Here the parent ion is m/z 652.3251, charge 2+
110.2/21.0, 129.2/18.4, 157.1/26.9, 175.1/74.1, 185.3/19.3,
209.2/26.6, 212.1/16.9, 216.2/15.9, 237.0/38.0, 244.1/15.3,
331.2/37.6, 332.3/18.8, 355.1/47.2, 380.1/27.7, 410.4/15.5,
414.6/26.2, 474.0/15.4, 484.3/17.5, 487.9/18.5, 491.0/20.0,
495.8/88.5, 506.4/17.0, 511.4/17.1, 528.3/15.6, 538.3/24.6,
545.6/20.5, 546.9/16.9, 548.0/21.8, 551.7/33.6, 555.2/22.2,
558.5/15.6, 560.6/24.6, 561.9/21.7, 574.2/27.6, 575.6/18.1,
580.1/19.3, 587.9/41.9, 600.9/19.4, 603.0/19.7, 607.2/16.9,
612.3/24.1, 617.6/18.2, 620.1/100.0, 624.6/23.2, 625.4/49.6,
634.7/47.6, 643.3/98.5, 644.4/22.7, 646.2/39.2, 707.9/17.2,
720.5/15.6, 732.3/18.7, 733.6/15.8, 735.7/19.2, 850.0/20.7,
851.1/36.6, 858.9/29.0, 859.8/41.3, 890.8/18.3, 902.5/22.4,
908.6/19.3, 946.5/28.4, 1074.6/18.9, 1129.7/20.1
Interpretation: LAEAGLEEC[Carbamidomethyl]RR
Probability: 99%
Theoretical neutral mass: 1302.6350 Da
Matched intensity: 29%
Bond coverage: 7 of 10
Precursor neutral mass: 1302.636 Da
Fragment matches: 157.1 is a2 or y1-H2O, 175.1 is y1, 185.3 is b2, 331.2 is y2, 491.0 is y3, 495.8 is y8^2, 555.2 is b6, 620.1 is y4, 643.3 is precursor-H2O^2, 732.3 is y5-NH3, 1129.7 is b10

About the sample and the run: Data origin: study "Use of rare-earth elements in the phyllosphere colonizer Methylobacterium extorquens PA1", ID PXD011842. The sample comes from Methylorubrum extorquens PA1. Recorded for this sample: strain: PA1; material: bacterial cells. Digestion of the proteins employed trypsin. The measurements used Orbitrap Fusion as the mass spectrometer and HCD for fragmentation. Fragment tolerance: 0.5 m/z.